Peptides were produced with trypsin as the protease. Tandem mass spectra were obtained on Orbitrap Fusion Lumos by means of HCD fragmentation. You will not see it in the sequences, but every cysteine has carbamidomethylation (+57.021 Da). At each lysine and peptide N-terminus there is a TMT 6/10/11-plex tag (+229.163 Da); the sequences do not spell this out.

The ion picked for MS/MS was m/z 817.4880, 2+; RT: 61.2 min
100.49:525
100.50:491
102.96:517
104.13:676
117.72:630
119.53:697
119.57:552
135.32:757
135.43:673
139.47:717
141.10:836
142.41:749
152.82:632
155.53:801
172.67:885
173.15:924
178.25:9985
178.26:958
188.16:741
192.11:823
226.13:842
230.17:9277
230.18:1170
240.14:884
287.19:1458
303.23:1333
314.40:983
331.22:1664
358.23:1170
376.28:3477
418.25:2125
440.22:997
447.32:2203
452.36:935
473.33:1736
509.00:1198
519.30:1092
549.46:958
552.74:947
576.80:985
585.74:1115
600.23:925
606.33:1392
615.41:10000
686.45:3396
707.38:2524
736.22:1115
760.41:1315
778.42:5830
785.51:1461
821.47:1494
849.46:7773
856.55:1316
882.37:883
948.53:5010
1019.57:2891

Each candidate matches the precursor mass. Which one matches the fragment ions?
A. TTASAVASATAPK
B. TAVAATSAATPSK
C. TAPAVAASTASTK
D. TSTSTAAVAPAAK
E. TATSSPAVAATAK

The answer is D, TSTSTAAVAPAAK.

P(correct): 99%
Matched peaks: 376.28 is y1, 447.32 is y2, 615.41 is y4, 686.45 is y5, 785.51 is y6, 856.55 is y7, 331.22 is b1, 418.25 is b2, 519.30 is b3, 606.33 is b4, 707.38 is b5, 778.42 is b6, 849.46 is b7, 948.53 is b8, 1019.57 is b9, 760.41 is b6-H2O, 303.23 is a1, 821.47 is a7, 240.14 is internal-APA, 230.17 is cleaved tag